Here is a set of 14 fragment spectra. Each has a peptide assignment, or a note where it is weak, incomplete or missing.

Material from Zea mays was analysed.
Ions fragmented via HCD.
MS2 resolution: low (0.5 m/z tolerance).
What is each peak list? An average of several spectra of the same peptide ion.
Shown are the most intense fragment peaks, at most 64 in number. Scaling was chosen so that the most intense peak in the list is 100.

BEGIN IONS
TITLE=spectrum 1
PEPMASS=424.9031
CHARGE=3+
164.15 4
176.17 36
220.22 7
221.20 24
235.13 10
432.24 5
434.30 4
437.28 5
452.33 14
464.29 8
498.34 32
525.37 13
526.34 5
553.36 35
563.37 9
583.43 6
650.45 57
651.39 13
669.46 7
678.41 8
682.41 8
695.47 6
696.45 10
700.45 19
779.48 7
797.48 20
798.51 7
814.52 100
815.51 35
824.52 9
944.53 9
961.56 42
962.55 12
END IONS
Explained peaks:
814.52,y(7)
961.56,y(8)
815.51,y(7) iso1
498.34,y(4)
797.48,y(7)-NH3
962.55,y(8) iso1
696.45,y(6)-NH3
944.53,y(8)-NH3
798.51,y(7)-NH3 iso1
695.47,y(6)-H2O
Sequence: LVVFTTNHVDK
Estimated confidence: 90%
PTMs: none
Share of listed intensity explained: 46%

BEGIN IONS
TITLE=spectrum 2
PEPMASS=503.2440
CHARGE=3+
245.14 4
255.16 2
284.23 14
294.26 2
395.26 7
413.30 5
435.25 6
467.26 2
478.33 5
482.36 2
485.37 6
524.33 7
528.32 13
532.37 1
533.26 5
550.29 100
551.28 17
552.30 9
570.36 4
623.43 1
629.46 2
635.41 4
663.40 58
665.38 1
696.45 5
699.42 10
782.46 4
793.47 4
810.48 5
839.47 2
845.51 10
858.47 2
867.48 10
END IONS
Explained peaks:
550.29,b(4)
663.40,b(5)
551.28,b(4) iso1
284.23,y(2)
528.32,y(4)
845.51,y(7)
867.48,b(7)
395.26,y(3)-H2O
435.25,b(3)
810.48,b(6)
533.26,b(4)-NH3
413.30,y(3)
635.41,a(5)
793.47,b(6)-NH3
255.16,b(2)-NH3
Sequence: RDYDLFGLDEHK
Estimated confidence: 99%
PTMs: none
Share of listed intensity explained: 79%

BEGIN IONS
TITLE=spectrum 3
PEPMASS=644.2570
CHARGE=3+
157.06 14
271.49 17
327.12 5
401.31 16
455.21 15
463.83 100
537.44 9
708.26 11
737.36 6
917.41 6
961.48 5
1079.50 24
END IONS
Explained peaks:
463.83,b(9)-H3PO4^2
1079.50,y(9)
271.49,b(8)-H3PO4^3 or a(3)
401.31,y(3)
455.21,b(8)^2
157.06,y(1)-H2O
537.44,b(10)-H3PO4^2
737.36,b(6)
Sequence: RAAS[Phospho]RDDGDFDDEEPR
Estimated confidence: 90%
PTMs: phosphorylation on S4
Share of listed intensity explained: 88%

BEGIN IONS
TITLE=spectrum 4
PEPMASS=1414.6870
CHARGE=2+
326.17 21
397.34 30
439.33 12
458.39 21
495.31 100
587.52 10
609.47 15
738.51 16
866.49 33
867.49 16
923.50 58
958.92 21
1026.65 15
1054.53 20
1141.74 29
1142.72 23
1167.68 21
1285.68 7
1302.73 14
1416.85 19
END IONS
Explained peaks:
495.31,b(4)-NH3
923.50,b(8)-NH3
866.49,b(7)-NH3
1141.74,y(10)
1142.72,y(10) iso1
458.39,y(4)
1167.68,b(10)-NH3
1054.53,b(9)-NH3
1416.85,y(12)
867.49,b(7)-NH3 iso1
1026.65,y(9)-H2O
587.52,y(5)
1285.68,a(11)
Sequence: QHFVLEEGMLEVDC[Carbamidomethyl]PC[Carbamidomethyl]VTPEVVLK
Estimated confidence: 60%

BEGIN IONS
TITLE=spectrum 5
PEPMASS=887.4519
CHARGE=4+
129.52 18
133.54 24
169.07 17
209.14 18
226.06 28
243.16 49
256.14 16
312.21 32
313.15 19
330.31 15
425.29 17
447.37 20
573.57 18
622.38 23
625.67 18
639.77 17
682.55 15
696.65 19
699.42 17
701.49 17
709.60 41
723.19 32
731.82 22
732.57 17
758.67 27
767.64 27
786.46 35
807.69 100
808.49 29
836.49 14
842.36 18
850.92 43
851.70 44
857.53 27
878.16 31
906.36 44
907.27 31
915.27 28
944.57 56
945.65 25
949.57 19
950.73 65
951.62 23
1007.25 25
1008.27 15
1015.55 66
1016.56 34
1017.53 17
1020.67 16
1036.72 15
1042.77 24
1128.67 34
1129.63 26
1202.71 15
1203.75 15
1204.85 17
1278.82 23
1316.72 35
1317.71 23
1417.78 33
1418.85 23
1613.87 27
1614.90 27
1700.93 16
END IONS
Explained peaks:
807.69,y(16)^2
1015.55,y(10)
944.57,y(9)
243.16,b(2)
850.92,y(17)^2
709.60,y(14)^2
786.46,y(7)
1316.72,y(13)
1016.56,y(10) iso1
1128.67,y(11)
1417.78,y(14)
312.21,b(3)-H2O
915.27,b(18)-H2O^2 or y(18)^2
1613.87,y(16)
857.53,y(8)
767.64,b(15)^2
1614.90,y(16) iso1
1129.63,y(11) iso1
1007.25,b(20)-H2O^2
945.65,y(9) iso1
1317.71,y(13) iso1
1418.85,y(14) iso1
1278.82,b(12)
731.82,b(14)^2
447.37,y(4)
696.65,b(13)^2
699.42,y(6)
425.29,b(4)-H2O
1700.93,y(17) or b(34)^2
330.31,b(3)
Sequence: NQSLTVQAHEGLIAALAQ[Deamidated]SPVTGMIASASHDNSVK
Estimated confidence: 98%
PTMs: deamidation on Q18
Share of listed intensity explained: 55%

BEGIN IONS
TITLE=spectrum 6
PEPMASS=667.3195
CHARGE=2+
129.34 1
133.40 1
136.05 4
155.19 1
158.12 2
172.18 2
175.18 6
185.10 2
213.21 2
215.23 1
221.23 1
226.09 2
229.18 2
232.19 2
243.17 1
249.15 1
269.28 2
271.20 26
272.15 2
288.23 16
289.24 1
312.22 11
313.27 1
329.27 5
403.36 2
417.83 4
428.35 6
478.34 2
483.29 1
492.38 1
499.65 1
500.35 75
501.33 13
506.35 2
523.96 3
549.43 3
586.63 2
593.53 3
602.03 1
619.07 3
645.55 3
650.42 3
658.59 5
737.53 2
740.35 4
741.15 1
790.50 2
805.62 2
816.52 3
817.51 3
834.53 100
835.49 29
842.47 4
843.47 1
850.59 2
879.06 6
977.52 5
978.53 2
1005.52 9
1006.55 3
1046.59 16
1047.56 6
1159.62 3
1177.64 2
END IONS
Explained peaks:
834.53,y(8)
500.35,b(4)
835.49,y(8) iso1
271.20,b(2)-NH3
1046.59,y(10)
288.23,b(2)
501.33,b(4) iso1
312.22,y(3)-NH3
1005.52,b(9)
175.18,y(1)
1047.56,y(10) iso1
658.59,precursor-H2O^2
977.52,a(9)
329.27,y(3)
136.05,Y immonium
842.47,b(8)
417.83,y(8)^2
816.52,y(8)-H2O
1006.55,b(9) iso1
523.96,y(10)^2
650.42,y(6)
549.43,y(5)
1159.62,b(11)
232.19,y(2)
492.38,y(4)
843.47,b(8) iso1
Sequence: MRPDPSTGYPGR
Estimated confidence: 99%
PTMs: none
Share of listed intensity explained: 82%

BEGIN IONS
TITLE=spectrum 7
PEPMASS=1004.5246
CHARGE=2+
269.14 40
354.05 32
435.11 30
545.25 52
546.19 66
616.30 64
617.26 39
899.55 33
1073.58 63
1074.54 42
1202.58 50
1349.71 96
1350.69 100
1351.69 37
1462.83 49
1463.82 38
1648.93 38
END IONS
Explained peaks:
1350.69,y(13) iso1
1349.71,y(13)
546.19,b(5)
616.30,y(6)
1073.58,y(11)
545.25,y(5)
1202.58,y(12)
1462.83,y(14)
1074.54,y(11) iso1
1463.82,y(14) iso1
899.55,y(9)
Sequence: M[Oxidation]NVGQIFESSLGLAGDLLK
Estimated confidence: 90%
PTMs: oxidation on M1
Share of listed intensity explained: 75%

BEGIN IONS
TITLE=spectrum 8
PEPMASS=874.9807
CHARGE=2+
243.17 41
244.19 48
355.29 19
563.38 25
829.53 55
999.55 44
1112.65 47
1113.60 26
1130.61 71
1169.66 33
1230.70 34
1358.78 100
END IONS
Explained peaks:
1358.78,b(12)-NH3
1130.61,b(10)-NH3
244.19,y(2)-NH3
243.17,y(2)-H2O
1169.66,y(10)
563.38,b(5)-NH3
355.29,b(6)^2
Sequence: QPLLQEHSTIVEINK
Estimated confidence: 60%

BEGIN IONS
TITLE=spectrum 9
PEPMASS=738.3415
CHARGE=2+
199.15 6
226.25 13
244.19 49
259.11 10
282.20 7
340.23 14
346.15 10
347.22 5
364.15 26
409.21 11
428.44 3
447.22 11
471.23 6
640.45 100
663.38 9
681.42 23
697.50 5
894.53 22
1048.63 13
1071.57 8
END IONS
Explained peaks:
244.19,y(2)
364.15,b(3)
681.42,b(6)
894.53,y(8)
226.25,y(2)-H2O
346.15,b(3)-H2O
663.38,y(6)-NH3 or b(6)-H2O
Sequence: M[Oxidation]SEM[Oxidation]AVDPLEPPK
Estimated confidence: 90%
PTMs: oxidation on M1 and oxidation on M4
Share of listed intensity explained: 43%

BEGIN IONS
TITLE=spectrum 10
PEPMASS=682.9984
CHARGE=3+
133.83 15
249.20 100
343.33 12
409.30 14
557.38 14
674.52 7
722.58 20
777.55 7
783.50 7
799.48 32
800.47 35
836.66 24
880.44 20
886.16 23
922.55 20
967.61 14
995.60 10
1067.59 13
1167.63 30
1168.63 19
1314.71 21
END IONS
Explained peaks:
249.20,a(2)
1167.63,y(10)
836.66,y(14)^2
886.16,y(15)^2
1314.71,y(11)
880.44,b(7)
922.55,y(7)
722.58,y(12)^2
1168.63,y(10) iso1
409.30,y(3)
967.61,y(16)^2
Sequence: LYVDIEFTGSHTQFFDK
Estimated confidence: 99%
PTMs: none
Share of listed intensity explained: 67%

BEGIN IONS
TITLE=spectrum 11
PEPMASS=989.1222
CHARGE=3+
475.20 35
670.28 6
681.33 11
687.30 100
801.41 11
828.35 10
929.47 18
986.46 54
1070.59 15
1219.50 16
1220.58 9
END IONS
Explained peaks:
687.30,y(6)
986.46,y(9)
475.20,y(4)
929.47,y(8)
681.33,b(5)
828.35,b(6)
670.28,y(6)-NH3
Sequence: LYEQM[Oxidation]FGPNGPQTEEELGEIPDAQTR
Estimated confidence: 60%

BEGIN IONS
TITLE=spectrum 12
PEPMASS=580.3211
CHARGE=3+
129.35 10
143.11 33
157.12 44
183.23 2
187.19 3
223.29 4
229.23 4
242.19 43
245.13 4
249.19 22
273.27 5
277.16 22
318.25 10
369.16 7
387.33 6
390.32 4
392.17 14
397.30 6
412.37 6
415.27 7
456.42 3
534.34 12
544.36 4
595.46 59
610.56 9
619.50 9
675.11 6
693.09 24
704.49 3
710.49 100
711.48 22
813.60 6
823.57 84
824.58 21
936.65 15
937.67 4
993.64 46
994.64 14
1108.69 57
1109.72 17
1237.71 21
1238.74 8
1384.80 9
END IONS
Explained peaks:
710.49,y(6)
823.57,y(7)
595.46,y(5)
1108.69,y(10)
993.64,y(9)
157.12,a(2) or y(1)-H2O
242.19,b(3)
693.09,y(12)^2
711.48,y(6) iso1
1237.71,y(11)
824.58,y(7) iso1
1109.72,y(10) iso1
936.65,y(8)
994.64,y(9) iso1
1384.80,y(12)
610.56,y(11)-H2O^2
619.50,y(11)^2
1238.74,y(11) iso1
412.37,y(7)^2
813.60,y(15)^2
937.67,y(8) iso1
Sequence: LAGIFEDGLIDAVHLR
Estimated confidence: 99%
PTMs: none
Share of listed intensity explained: 76%

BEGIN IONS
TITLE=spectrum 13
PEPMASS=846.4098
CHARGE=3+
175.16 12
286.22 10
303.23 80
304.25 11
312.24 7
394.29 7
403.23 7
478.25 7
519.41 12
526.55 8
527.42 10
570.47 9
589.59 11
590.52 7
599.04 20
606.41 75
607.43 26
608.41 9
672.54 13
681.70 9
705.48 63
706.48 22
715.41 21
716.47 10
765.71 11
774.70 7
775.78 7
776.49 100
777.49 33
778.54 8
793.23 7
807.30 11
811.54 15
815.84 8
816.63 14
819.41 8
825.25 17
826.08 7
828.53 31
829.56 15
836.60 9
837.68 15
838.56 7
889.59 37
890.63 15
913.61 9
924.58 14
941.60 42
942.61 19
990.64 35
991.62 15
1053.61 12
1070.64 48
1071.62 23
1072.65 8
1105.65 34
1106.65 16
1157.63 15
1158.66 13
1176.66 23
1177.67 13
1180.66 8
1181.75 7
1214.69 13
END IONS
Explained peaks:
776.49,y(7)
303.23,y(2)
606.41,y(5)
705.48,y(6)
1070.64,b(9)
941.60,b(8)
889.59,y(8)
990.64,y(9)
1105.65,y(10)
777.49,y(7) iso1
828.53,b(7)
607.43,y(5) iso1
1176.66,y(11)
1071.62,b(9) iso1
706.48,y(6) iso1
715.41,b(6)
599.04,b(11)-H2O^2
942.61,b(8) iso1
825.25,b(15)^2
1106.65,y(10) iso1
1157.63,b(10)
811.54,b(7)-NH3
890.63,y(8) iso1
829.56,b(7) iso1
991.62,y(9) iso1
924.58,b(8)-NH3
1214.69,b(11)
1177.67,y(11) iso1
672.54,b(12)-H2O^2
1158.66,b(10) iso1
519.41,y(4)
1053.61,b(9)-NH3
175.16,y(1)
716.47,b(6) iso1
286.22,y(2)-NH3
913.61,a(8)
681.70,b(12)^2
Sequence: QATREELLESGM[Oxidation]ADTLAVSTDQR
Estimated confidence: 99%
PTMs: oxidation on M12
Share of listed intensity explained: 81%

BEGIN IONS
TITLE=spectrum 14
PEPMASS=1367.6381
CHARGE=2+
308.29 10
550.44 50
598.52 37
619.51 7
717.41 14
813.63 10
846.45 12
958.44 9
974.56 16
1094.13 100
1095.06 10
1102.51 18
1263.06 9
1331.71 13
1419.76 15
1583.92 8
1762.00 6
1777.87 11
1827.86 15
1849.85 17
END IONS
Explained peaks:
550.44,b(5)
1102.51,y(10)
974.56,y(9)
717.41,y(7)
1331.71,y(12)
846.45,y(8)
1777.87,y(16)
1263.06,y(24)^2
619.51,a(6)
Sequence: PLEPLPPAAAETESTQQQEDEDGGPK
Estimated confidence: 90%
PTMs: none
Share of listed intensity explained: 39%